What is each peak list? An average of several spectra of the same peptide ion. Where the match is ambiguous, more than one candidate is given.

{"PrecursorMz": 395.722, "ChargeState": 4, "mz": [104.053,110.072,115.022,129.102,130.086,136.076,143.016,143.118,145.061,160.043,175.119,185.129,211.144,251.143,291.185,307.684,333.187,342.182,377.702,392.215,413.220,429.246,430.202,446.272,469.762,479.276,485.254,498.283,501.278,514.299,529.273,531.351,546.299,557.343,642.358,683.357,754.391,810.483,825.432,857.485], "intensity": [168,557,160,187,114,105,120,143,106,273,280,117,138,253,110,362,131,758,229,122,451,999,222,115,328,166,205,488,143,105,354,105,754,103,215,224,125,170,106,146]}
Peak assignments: y1 +R at 175.119, y5 at 546.299, y6 +H at 683.357, y6++ at 342.182, y7 +A at 754.391, y7++ at 377.702, y8 +A at 825.432, y8++ at 413.220, y9++ +I at 469.762, y13+++ at 479.276, y14+++ +G at 498.283, b2 +SG at 145.061, b4 +ER at 430.202, b5 +V at 529.273, b6 +I at 642.358, a5 at 501.278, int(IA) at 185.129, immonium H at 110.072
Best match: SGERVIIAAHGNSLR, very high, 99%
Modified residues: none | Intensity explained: 56% | Source protein: 2,3-bisphosphoglycerate-dependent phosphoglycerate mutase (gpmA, P62707) | Location: 175-189 | Organism: Escherichia coli

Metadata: The analysed material came from Escherichia coli. How were the ions fragmented? By HCD.